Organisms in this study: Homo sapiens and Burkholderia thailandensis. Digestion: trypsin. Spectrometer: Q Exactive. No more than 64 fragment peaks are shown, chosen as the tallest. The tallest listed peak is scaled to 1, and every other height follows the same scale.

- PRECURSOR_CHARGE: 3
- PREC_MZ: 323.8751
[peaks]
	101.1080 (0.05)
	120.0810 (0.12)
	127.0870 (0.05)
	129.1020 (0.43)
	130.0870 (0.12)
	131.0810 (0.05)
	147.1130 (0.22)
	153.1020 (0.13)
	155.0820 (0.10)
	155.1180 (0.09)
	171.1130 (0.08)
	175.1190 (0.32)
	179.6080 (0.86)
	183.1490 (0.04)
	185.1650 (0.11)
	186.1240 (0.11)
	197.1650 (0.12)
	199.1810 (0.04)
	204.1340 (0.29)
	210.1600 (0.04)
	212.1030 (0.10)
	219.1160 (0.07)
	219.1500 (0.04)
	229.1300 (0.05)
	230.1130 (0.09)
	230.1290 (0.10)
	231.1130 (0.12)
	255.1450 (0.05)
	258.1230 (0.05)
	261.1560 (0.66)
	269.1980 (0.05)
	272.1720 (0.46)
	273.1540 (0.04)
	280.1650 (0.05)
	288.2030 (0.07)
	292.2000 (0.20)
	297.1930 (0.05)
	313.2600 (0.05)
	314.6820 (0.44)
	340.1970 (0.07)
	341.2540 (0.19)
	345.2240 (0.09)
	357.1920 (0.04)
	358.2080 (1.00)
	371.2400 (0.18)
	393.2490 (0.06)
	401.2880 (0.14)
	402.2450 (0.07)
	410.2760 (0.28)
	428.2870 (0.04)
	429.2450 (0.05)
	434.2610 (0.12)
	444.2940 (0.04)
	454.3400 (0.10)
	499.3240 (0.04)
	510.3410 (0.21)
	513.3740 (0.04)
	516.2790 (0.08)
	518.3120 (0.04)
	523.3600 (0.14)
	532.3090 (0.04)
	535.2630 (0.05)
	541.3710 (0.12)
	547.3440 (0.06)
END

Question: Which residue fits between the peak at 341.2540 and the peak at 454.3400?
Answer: The distance between the peaks is 113.0860, which fits the residue mass of leucine or isoleucine (L/I), 113.0841.

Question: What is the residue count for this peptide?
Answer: Its length is 10 residues.

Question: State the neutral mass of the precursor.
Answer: With 1.00728 as the proton mass, (m/z − 1.00728) × 3 = 968.603 Da.

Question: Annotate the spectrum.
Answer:
y1 147.1130
y2 204.1340
y3 261.1560
y3^2+ 131.0810
y4 358.2080
y4^2+ 179.6080
y5 429.2450
y6 516.2790
b3 341.2540
b4 454.3400
b5 541.3710
y1-H2O 129.1020
y1-NH3 130.0870
y2-H2O 186.1240
y4-H2O 340.1970
b2-H2O 210.1600
b5-H2O 523.3600
a1 101.1080
a3 313.2600
a5 513.3740
PG-CO internal 127.0870
PG internal 155.0820
PGG internal 212.1030

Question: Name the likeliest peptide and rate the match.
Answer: KVIISAPGGK (prob. 99%)

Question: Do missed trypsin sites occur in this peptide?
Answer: 1 altogether: after K1.

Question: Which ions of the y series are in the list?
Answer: y1, y2, y3, y4, y5 and y6.